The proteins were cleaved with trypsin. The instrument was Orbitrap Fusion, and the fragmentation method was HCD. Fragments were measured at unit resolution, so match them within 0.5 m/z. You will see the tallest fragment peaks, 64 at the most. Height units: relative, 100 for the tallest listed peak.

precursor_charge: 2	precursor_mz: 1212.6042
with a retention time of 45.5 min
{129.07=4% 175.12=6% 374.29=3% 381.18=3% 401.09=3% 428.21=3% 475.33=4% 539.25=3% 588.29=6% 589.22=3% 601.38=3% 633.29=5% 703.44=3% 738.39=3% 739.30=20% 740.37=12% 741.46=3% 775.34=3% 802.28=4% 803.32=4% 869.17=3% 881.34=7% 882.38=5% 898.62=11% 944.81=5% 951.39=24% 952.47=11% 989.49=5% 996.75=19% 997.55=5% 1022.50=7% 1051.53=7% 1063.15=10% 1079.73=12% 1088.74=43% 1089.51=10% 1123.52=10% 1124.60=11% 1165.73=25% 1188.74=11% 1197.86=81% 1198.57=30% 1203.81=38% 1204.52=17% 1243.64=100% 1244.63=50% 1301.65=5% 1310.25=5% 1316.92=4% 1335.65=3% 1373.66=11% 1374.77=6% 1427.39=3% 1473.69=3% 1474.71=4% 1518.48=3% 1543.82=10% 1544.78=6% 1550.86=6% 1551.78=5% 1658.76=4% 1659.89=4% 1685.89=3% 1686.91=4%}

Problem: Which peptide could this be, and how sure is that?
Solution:
1. FTPSPVHDGLHLTAPDGSSAYVR (confidence 0.99)

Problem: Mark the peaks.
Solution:
  175.12 y1
  601.38 a6
  738.39 a7
  739.30 y7
  740.37 y7 iso1
  881.34 b8
  882.38 b8 iso1
  898.62 y17^2
  951.39 y9
  952.47 y9 iso1
  996.75 y19^2
  1022.50 y10
  1051.53 b10
  1079.73 y21-H2O^2
  1088.74 y21^2
  1123.52 y11
  1188.74 b11
  1203.81 parent-H2O^2
  1204.52 parent-NH3^2
  1301.65 b12
  1373.66 y13
  1473.69 b14
  1543.82 y15
  1544.78 y15 iso1
  1658.76 y16
  1659.89 y16 iso1
  1685.89 b16

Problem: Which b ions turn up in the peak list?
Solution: b8, b10, b11, b12, b14 and b16.

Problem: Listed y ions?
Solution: y1, y7, y9, y10, y11, y13, y15, y16, y17, y19 and y21.

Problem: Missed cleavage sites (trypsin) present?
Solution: It has none.

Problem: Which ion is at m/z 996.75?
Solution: Peak at m/z 996.75, assigned y19^2: the last 19 residues (PVHDGLHLTAPDGSSAYVR), charge 2+.